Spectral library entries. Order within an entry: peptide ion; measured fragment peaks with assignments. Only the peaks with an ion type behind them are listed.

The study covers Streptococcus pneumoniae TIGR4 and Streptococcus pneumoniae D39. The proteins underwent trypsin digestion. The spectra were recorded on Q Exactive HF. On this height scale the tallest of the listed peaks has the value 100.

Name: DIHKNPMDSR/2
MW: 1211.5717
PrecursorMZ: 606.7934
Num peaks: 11
84.081 12 K-NH3 immonium
86.097 25 L/I immonium
110.072 56 H immonium
175.119 13 y1
262.151 100 y2
366.177 25 b3
492.735 11 y8 2+
494.276 7 b4
591.285 6 b5-NH3
702.286 8 y6-NH3
719.315 42 y6
Match confidence: almost certain, 99%

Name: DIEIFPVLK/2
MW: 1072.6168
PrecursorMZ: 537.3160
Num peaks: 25
84.045 1 E-H2O immonium
86.097 10 L/I immonium
88.039 1 a1
102.055 2 E immonium
120.081 8 F immonium
129.101 2 y1-H2O
130.086 2 y1-NH3
147.112 4 y1
169.134 7 internal-PV-CO
197.129 13 internal-PV
201.123 100 a2
215.138 4 internal-IE-CO
217.134 2 internal-FP-CO
229.118 16 b2
242.185 2 y2-H2O
243.134 5 internal-IE
245.128 3 internal-FP
260.196 14 y2
310.211 7 internal-PVL
344.197 5 internal-FPV
358.154 4 b3
456.318 32 y4
603.386 10 y5
716.461 3 y6
845.515 4 y7
Match confidence: almost certain, 99%

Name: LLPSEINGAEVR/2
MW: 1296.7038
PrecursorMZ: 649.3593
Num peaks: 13
157.098 29 internal-PS-CO
167.082 19 internal-PS-H2O
175.121 27 y1
185.092 43 internal-PS
199.181 88 a2
227.177 17 b2
274.187 82 y2
531.289 41 y5
536.274 54 y10 2+
645.336 100 y6
758.423 57 y7
887.461 50 y8
974.506 74 y9
Match confidence: almost certain, 99%